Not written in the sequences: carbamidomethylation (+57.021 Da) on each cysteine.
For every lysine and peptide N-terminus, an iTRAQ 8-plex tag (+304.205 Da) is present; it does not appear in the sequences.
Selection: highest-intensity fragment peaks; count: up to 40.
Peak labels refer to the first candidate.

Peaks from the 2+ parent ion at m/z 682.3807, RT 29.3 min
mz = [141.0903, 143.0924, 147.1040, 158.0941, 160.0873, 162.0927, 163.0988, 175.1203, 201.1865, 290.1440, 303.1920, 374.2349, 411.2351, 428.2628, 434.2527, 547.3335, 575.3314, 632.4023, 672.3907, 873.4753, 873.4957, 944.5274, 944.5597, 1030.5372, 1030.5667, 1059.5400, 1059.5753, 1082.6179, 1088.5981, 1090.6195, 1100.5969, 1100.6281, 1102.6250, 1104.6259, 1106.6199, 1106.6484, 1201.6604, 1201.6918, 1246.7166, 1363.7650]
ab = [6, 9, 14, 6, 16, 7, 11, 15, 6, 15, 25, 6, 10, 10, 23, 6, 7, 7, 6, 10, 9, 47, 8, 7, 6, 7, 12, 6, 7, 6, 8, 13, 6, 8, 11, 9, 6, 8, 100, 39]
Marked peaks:
- 175.12: y1 +R
- 290.14: y2 +D
- 434.25: b1 +E
- 632.40: b3 +VV
- 158.09: y1-NH3
- 1363.77: prec
Best hit: EVVLLTDDR, probability 0.90
Modified residues: only the fixed ones | Precursor mass error: -14.1 ppm | Bond coverage: 4 of 8 | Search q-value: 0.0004 | Organism: Mus musculus | Measured neutral mass: 1362.747 Da | Order taken from the database: L4-D7

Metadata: Derived from Mus musculus. Cell pellets after 24 h inhibitor or DMSO treatment; tryptic digestion, iTRAQ 8-plex labelling, peptide fractionation, LC-MS/MS on TripleTOF 5600, quantification with ProteinPilot. Conditions of this sample: material: cultured fibroblast cells; time: 24 h treatment; medium: DMEM with 10% fetal bovine serum; mixed in run: normal NIH-3T3 and Ras-transformed NIH-3T3 cells treated with vehicle (DMSO), geldanamycin, PU-H71 or pochoxime A. The enzyme used for digestion was trypsin. The experiment used TripleTOF 5600 as its mass spectrometer.